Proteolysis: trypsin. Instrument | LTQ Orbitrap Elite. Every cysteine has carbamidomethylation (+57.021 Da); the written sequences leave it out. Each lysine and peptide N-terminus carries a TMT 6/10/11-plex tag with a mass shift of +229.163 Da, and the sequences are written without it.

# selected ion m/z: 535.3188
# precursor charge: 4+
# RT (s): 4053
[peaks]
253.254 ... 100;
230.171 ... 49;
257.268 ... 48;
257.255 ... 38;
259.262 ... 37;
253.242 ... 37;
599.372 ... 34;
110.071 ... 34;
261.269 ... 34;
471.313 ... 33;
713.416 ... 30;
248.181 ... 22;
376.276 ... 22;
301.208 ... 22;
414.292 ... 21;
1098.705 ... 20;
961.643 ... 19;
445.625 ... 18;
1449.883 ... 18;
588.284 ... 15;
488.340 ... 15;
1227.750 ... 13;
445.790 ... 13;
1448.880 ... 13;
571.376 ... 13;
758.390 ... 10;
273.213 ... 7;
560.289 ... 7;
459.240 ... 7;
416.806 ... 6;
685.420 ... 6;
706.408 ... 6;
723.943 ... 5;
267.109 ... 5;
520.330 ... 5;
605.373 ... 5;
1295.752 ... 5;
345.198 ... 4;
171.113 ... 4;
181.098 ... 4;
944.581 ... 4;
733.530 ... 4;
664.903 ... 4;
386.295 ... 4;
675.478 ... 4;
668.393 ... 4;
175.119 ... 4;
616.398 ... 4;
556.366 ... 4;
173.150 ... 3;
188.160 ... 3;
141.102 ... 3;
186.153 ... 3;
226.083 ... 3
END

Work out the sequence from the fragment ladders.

Given a precursor m/z of 535.3188 and a charge of 4+, the neutral mass equals 2137.246 Da.

The y series is read from the C-terminus and starts from water plus a proton (19.018):
y1 376.276: +357.258 = K(+229.16)
y2 733.530: +357.254 = K(+229.16)
y4 961.643: +228.113 = maybe D + L/I, or E + V, or M + P; order not shown
y5 1098.705: +137.062 = H
y6 1227.750: +129.045 = E
From the final y ion to the full peptide (MH+): 910.50 = an unassigned stretch

b-ion series, N-terminus onward, starting at 1.007 (a proton):
b1 301.208: +300.201 = A with the terminal +229.16
b2 414.292: +113.084 = L/I
b3 471.313: +57.021 = G
b4 599.372: +128.059 = Q
b5 713.416: +114.044 = N

Between the cleavages of b 713.416 and y 1227.750, by the precursor mass: 198.09 = maybe P + T; order not shown

Reading, N- to C-terminus: ALGQN[198.09]EH[228.113]KK (unresolved stretches are given as masses). Mass does not tell L from I, so L stands for either.

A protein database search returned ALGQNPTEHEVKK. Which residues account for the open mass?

198.09 Da is PT, whose residues add up to 198.100.
228.113 Da is EV, whose residues add up to 228.111.
The peptide's calculated mass is 2137.246 Da.

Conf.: 99%
Fragment annotation: y(1) = 376.276; y(2) = 733.530; y(3)++ = 416.806; y(4) = 961.643; y(5) = 1098.705; y(6) = 1227.750; y(7)++ = 664.903; b(1) = 301.208; b(2) = 414.292; b(3) = 471.313; b(4) = 599.372; b(5) = 713.416; y(6)-H2O++ = 605.373; a(1) = 273.213; a(2) = 386.295; a(4) = 571.376; a(5) = 685.420; Imm-H = 110.071; cleaved tag = 230.171